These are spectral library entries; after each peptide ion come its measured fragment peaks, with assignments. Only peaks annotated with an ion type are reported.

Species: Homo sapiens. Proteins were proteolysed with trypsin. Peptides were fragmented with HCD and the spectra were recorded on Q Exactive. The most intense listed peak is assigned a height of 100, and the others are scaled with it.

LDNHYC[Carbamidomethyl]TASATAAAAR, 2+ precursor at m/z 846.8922
136.075 | 11 "imm Y"; 175.118 | 24 "y1"; 452.225 | 41 "a4"; 480.219 | 24 "b4"; 615.290 | 17 "a5"; 631.355 | 16 "y7"; 643.287 | 20 "b5"; 675.809 | 26 "y13++"
700.370 | 16 "y8-H2O"; 718.386 | 19 "y8"; 732.834 | 17 "y14++"; 789.429 | 31 "y9"; 838.386 | 12 "precursor-NH3++"; 838.891 | 16 "precursor-NH3++ M+1"; 890.466 | 36 "y10"; 1033.473 | 9 "y11-NH3"
1050.499 | 100 "y11"; 1213.555 | 88 "y12"
Assignment confidence: high

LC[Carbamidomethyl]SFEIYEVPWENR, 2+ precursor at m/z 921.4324
136.076 | 33 "imm Y"; 175.118 | 22 "y1"; 274.120 | 17 "b2"; 289.160 | 20 "y2"; 524.178 | 13 "C[Carbamidomethyl]SFE internal"; 659.299 | 17 "y10-NH3++"; 684.305 | 22 "y5-NH3"; 701.336 | 100 "y5"
800.407 | 38 "y6"; 929.449 | 36 "y7"; 1092.507 | 69 "y8"; 1205.587 | 36 "y9"; 1334.640 | 30 "y10"; 1481.696 | 15 "y11"; 1482.709 | 15 "y11 M+1"; 1568.724 | 26 "y12"
1569.737 | 29 "y12 M+1"
Assignment confidence: high

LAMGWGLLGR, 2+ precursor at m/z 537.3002
86.096 | 92 "imm L/I"; 104.053 | 44 "imm M"; 112.087 | 3 "imm R-NH3"; 143.117 | 5 "GL-CO internal"; 157.133 | 49 "a2"; 158.092 | 7 "y1-NH3"; 159.091 | 34 "imm W"; 171.112 | 5 "GL internal"
175.089 | 6 "AM-CO internal"; 175.118 | 17 "y1"; 185.128 | 53 "b2"; 189.068 | 6 "MG internal"; 203.084 | 4 "AM internal"; 215.113 | 5 "y2-NH3"; 216.113 | 3 "GW-CO internal"; 232.139 | 12 "y2"
244.107 | 10 "GW internal"; 260.105 | 4 "AMG internal"; 301.128 | 7 "GWG internal"; 328.197 | 6 "y3-NH3"; 342.694 | 13 "y6-NH3++"; 345.223 | 11 "y3"; 357.189 | 5 "WGL internal"; 375.148 | 3 "MGW internal"
414.211 | 3 "GWGL internal"; 432.168 | 4 "MGWG internal"; 458.306 | 9 "y4"; 515.328 | 68 "y5"; 701.410 | 28 "y6"; 741.399 | 3 "y7-NH3"; 758.427 | 100 "y7"; 889.467 | 66 "y8"
960.506 | 30 "y9"
Assignment confidence: high